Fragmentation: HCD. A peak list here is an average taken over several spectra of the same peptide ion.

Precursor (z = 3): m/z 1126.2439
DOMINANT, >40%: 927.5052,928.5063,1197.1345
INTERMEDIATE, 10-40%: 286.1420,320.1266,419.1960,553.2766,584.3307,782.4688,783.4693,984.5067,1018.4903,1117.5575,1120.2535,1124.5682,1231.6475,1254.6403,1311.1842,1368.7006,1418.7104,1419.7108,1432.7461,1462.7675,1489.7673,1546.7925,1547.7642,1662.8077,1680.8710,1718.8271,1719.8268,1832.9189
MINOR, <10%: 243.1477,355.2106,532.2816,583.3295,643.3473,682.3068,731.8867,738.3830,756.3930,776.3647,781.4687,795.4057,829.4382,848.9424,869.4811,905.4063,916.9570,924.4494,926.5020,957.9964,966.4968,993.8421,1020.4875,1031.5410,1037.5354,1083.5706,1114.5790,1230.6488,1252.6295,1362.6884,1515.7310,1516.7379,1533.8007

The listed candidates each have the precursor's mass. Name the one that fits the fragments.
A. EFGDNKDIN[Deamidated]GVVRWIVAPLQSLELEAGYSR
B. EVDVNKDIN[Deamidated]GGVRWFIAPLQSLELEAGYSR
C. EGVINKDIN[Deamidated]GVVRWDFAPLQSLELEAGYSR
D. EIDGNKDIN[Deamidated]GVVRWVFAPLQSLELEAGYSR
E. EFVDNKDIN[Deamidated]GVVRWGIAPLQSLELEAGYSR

C, which is EGVINKDIN[Deamidated]GVVRWDFAPLQSLELEAGYSR.

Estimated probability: 0.99
Labelled peaks: 243.1477 NK internal, 286.1420 b3, 553.2766 y5, 731.8867 y13^2, 738.3830 b7-18, 756.3930 b7, 795.4057 y7, 848.9424 b15^2, 869.4811 b8, 924.4494 y8, 957.9964 b17^2, 966.4968 b9-18, 984.5067 b9, 1037.5354 y9, 1120.2535 parent-18^3, 1124.5682 y10, 1197.1345 y21^2, 1252.6295 y11, 1254.6403 y22^2, 1311.1842 y23^2, 1368.7006 y24^2, 1432.7461 y25^2, 1462.7675 y13, 1489.7673 y26^2, 1533.8007 y14, 1680.8710 y15